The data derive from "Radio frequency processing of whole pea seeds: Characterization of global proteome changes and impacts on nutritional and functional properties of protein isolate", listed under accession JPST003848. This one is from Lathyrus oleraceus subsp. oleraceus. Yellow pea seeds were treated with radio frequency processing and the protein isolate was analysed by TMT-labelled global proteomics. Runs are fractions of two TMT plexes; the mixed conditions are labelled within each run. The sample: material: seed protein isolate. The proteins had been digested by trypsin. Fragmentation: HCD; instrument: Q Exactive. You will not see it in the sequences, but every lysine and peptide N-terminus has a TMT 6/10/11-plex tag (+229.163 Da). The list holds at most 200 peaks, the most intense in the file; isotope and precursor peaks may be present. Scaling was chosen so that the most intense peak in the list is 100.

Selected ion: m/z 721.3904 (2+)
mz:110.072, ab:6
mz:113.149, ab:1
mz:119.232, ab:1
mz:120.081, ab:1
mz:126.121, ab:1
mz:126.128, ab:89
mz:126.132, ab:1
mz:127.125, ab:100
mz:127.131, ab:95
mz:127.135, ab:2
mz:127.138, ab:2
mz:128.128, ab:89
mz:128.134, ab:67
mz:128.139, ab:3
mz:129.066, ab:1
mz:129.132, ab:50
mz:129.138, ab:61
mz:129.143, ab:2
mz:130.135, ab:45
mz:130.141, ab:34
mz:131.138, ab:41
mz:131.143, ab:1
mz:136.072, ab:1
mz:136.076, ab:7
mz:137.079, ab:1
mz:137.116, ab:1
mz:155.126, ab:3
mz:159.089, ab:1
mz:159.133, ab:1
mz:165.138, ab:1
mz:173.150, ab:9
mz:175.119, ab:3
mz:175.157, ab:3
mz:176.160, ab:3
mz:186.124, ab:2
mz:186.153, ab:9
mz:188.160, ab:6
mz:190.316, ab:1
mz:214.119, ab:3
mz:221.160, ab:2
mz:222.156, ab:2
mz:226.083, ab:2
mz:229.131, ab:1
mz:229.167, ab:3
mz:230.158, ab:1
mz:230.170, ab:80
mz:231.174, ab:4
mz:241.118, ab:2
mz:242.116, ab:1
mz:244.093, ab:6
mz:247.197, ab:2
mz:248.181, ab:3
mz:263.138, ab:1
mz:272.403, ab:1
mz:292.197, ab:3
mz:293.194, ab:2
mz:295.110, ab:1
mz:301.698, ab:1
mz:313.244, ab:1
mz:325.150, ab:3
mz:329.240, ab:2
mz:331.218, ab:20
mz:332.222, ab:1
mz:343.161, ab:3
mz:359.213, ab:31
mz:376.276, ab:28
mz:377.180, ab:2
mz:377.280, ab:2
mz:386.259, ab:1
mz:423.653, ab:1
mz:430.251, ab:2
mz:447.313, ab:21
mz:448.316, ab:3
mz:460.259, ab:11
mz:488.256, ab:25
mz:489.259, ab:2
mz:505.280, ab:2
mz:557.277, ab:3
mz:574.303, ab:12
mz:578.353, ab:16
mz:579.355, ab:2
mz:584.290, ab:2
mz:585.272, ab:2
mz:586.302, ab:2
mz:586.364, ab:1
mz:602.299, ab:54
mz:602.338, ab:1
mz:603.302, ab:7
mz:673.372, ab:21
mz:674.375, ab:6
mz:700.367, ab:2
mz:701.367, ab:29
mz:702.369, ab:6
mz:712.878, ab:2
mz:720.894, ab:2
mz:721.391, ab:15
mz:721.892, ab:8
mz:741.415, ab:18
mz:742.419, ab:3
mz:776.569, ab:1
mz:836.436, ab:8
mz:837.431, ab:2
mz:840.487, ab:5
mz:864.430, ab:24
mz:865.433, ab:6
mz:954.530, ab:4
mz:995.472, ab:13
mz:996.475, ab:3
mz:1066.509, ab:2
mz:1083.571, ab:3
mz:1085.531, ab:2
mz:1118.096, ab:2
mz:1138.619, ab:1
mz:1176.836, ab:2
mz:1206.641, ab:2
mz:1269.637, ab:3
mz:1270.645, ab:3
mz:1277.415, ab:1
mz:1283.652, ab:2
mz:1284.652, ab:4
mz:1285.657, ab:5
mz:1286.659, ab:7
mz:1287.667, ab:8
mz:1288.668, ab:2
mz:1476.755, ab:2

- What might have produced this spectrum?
  * EENVYMAK 99%

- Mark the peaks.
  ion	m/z
tag reporter	126.121
tag reporter	126.128
tag reporter	126.132
tag reporter	127.125
tag reporter	127.131
tag reporter	127.135
tag reporter	127.138
tag reporter	128.128
tag reporter	128.134
tag reporter	128.139
tag reporter	129.132
tag reporter	129.138
tag reporter	129.143
tag reporter	130.135
tag reporter	130.141
tag reporter	131.138
tag reporter	131.143
immonium Y	136.076
immonium Y iso1	137.079
int. NV-CO	186.124
int. NV	214.119
int. EN-H2O	226.083
intact tag	230.170
intact tag iso1	231.174
int. EN	244.093
int. VY	263.138
int. YM	295.110
int. ENV-H2O	325.150
a1	331.218
a1 iso1	332.222
int. ENV	343.161
b1	359.213
y1	376.276
int. NVY	377.180
y1 iso1	377.280
y2	447.313
y2 iso1	448.316
a2	460.259
b2	488.256
b2 iso1	489.259
a3	574.303
y3	578.353
y3 iso1	579.355
b3-H2O	584.290
b3-NH3	585.272
b3	602.299
b3 iso1	603.302
a4	673.372
a4 iso1	674.375
b4	701.367
b4 iso1	702.369
p-NH3++	712.878
p++	721.391
p++ iso1	721.892
y4	741.415
y4 iso1	742.419
a5	836.436
y5	840.487
b5	864.430
b5 iso1	865.433
y6	954.530
b6	995.472
b6 iso1	996.475
b7	1066.509
y7	1083.571

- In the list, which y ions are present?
  y1, y2, y3, y4, y5, y6 and y7.

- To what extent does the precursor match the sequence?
  We calculate m/z 721.3917, so the error is -1.8 ppm.

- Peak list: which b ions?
  b1, b2, b3, b4, b5, b6 and b7.